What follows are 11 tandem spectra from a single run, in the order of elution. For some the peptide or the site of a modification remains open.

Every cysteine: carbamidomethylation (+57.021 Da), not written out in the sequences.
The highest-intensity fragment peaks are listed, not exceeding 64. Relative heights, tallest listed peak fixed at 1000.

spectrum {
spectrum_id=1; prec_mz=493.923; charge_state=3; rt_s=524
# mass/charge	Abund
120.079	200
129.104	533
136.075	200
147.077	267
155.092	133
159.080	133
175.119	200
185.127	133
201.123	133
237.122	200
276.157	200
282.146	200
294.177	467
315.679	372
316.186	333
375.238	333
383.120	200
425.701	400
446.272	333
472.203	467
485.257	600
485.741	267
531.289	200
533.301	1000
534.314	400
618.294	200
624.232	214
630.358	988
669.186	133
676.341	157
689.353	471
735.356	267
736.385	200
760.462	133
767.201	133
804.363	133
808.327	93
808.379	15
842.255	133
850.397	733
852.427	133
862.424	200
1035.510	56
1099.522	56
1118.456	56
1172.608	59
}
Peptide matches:
1) IIHQENDPSASLR (prob. 0.90)
Theoretical neutral mass: 1478.7478 Da | Matched intensity: 39% | Bonds covered: 5 of 12
Peak annotations:
175.119	y1
315.679	y6(2+)
375.238	y3
425.701	b7(2+)
446.272	y4
485.741	y9-18(2+)
533.301	y5
618.294	y11-18(2+)
630.358	y6
850.397	b7
1099.522	y10-17

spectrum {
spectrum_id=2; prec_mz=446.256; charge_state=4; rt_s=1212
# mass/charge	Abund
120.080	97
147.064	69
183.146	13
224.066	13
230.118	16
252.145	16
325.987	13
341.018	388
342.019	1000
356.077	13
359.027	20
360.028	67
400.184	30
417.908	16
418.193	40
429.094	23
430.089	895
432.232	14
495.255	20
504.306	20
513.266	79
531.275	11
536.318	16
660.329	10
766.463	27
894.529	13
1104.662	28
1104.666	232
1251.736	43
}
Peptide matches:
1) STQTIFPLQNVHIRK (prob. 0.90)
Theoretical neutral mass: 1780.9948 Da | Matched intensity: 13% | Bonds covered: 6 of 14
Peak annotations:
120.080	Imm-F
400.184	b4-18
417.908	y10(3+)
418.193	b4
504.306	y8(2+)
513.266	b5-18
531.275	b5
660.329	b6-18
766.463	y6
894.529	y7
1104.662	y9
1251.736	y10

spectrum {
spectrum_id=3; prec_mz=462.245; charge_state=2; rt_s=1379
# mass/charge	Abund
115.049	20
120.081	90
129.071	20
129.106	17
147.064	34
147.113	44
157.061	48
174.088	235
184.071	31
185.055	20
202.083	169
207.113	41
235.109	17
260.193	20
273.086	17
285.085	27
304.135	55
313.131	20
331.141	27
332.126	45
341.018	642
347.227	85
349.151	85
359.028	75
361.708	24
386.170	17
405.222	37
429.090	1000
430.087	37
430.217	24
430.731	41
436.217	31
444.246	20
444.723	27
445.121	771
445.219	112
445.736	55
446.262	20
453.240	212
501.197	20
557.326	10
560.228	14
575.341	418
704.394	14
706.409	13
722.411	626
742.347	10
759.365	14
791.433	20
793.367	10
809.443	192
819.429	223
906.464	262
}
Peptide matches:
1) NSFLDSLK (prob. 0.99)
Theoretical neutral mass: 922.4760 Da | Matched intensity: 40% | Bonds covered: 6 of 7
Peak annotations:
120.081	Imm-F
147.113	y1
174.088	a2
184.071	b2-18
185.055	b2-17
202.083	b2
260.193	y2
331.141	b3-18
332.126	b3-17
347.227	y3
349.151	b3
361.708	y6(2+)
405.222	y7(2+)
444.246	y4-18
453.240	parent-18(2+)
557.326	y5-18
560.228	b5-17
575.341	y5
704.394	y6-18
722.411	y6
759.365	b7-18
791.433	y7-18
809.443	y7

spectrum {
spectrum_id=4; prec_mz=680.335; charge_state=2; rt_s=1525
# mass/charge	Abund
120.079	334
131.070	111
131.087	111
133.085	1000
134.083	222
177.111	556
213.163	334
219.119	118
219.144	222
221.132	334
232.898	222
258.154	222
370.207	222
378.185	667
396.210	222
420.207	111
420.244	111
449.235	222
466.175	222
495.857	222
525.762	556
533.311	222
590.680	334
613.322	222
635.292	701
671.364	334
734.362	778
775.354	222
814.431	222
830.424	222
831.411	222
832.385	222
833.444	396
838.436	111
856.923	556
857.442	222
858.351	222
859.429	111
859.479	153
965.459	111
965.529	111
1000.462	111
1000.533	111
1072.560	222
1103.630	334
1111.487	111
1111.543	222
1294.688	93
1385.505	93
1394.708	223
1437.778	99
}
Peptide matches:
1) FTFMVVGESGTGK (prob. 0.90)
Theoretical neutral mass: 1358.6540 Da | Matched intensity: 27% | Bonds covered: 5 of 12
Peak annotations:
120.079	Imm-F
221.132	a2
378.185	b3-18
449.235	y5
635.292	y7
734.362	y8
833.444	y9
1111.543	y11

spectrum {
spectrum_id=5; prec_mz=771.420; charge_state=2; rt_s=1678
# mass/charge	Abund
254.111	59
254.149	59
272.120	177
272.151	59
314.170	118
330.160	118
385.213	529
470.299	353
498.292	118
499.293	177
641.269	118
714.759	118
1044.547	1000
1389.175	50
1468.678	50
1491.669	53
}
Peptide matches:
1) IAAELPEPASLAGFR (prob. 0.60)
Peak annotations:
314.170	AEL internal
385.213	b4
470.299	a5
498.292	b5
1044.547	y10

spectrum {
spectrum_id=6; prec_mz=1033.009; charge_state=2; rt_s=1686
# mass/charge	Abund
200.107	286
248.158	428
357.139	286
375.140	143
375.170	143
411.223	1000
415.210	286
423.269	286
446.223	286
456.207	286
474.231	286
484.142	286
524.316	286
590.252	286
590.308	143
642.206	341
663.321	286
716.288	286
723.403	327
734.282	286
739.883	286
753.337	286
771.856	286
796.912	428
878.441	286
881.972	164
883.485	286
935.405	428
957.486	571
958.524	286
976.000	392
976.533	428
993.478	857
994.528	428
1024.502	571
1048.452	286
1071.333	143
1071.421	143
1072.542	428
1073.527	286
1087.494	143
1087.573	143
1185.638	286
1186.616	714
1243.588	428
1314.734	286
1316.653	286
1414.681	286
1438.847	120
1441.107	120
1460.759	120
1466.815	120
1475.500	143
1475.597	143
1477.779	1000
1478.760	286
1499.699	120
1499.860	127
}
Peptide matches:
1) DSTAVDYKLDSFAQLYTK (prob. 0.90)
Theoretical neutral mass: 2064.0052 Da | Matched intensity: 29% | Bonds covered: 7 of 17
Peak annotations:
248.158	y2
357.139	b4-18
411.223	y3
456.207	b5-18
524.316	y4
723.403	y6
957.486	y8
993.478	b9
1024.502	parent-17(2+)
1072.542	y9
1185.638	y10

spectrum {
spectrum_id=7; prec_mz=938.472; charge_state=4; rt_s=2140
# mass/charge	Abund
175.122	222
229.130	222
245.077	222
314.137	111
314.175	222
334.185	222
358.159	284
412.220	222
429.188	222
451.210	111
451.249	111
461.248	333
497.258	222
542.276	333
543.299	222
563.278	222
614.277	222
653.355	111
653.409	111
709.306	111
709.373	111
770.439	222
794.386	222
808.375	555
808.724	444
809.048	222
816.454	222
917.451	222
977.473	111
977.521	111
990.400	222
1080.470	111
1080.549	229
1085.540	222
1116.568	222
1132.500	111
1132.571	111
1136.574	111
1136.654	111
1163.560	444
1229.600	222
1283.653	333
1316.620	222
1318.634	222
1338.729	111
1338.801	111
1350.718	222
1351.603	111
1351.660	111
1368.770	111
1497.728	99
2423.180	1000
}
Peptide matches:
1) IDELALFDVVNVPGVGADLSHICSNSTTSSHLPSAK (prob. 0.60)
Peak annotations:
358.159	b3
542.276	b5
808.375	y24(3+)
917.451	b8
1163.560	y23(2+)
1229.600	y12
1316.620	y13
1318.634	b25(2+)
1497.728	b29-18(2+)
2423.180	y24

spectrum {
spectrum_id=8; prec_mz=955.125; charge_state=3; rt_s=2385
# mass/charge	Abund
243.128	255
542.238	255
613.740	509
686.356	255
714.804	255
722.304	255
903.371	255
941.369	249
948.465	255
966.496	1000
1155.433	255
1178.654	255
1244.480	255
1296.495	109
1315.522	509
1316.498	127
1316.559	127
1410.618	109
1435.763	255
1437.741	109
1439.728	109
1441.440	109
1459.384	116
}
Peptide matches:
1) HLDDVDDMMTAALEQLVPSDEIHLR (prob. 0.90)
Theoretical neutral mass: 2862.3528 Da | Matched intensity: 61% | Bonds covered: 6 of 24
Peak annotations:
613.740	b11-18(2+)
714.804	b13(2+)
941.369	b8
966.496	y8
1155.433	b10-18
1178.654	y10
1244.480	b11
1315.522	b12
1410.618	b13-18
1435.763	y12

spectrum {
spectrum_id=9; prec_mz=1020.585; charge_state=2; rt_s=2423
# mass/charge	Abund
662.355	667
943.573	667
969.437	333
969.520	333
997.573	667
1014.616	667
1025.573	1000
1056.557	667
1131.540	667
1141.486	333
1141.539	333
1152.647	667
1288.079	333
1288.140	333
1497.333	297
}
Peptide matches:
1) VSSFIQLLHPFGILEIAR (prob. 0.60)
Peak annotations:
662.355	b6
997.573	y9-18
1025.573	b9
1152.647	y10

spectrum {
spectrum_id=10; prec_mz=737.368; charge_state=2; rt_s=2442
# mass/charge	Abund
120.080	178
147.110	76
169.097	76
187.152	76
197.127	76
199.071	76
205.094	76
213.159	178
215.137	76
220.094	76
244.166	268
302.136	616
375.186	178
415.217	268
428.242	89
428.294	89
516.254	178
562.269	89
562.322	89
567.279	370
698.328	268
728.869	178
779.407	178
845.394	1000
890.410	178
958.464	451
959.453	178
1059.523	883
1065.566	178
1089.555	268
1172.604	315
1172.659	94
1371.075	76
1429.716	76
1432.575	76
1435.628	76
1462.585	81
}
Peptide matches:
1) SDVLTLFMSGFEK (prob. 0.99)
Theoretical neutral mass: 1472.7221 Da | Matched intensity: 64% | Bonds covered: 7 of 12
Peak annotations:
120.080	Imm-F
147.110	y1
197.127	LT-18 internal
213.159	VL internal
215.137	LT internal
302.136	b3
415.217	b4
567.279	y5
698.328	y6
728.869	parent-17(2+)
845.394	y7
958.464	y8
1059.523	y9
1172.604	y10

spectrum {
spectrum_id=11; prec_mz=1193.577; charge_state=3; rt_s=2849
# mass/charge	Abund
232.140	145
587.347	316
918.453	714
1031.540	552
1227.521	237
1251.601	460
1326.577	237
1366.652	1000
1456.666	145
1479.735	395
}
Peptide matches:
1) SSKDTEQSYSNVFNIVVNSIDGYISEDEILGR (prob. 0.90)
Theoretical neutral mass: 3577.7060 Da | Matched intensity: 97% | Bonds covered: 9 of 31
Peak annotations:
232.140	y2
587.347	y5
918.453	y8
1031.540	y9
1227.521	b11
1251.601	y11
1326.577	b12
1366.652	y12
1479.735	y13

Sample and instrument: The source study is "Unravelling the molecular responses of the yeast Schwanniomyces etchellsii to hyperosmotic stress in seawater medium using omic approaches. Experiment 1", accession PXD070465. The sample: organism: Schwanniomyces etchellsii; strain: CECT 11406; material: yeast cells. The digesting enzyme was trypsin. Instrument | TripleTOF 6600+.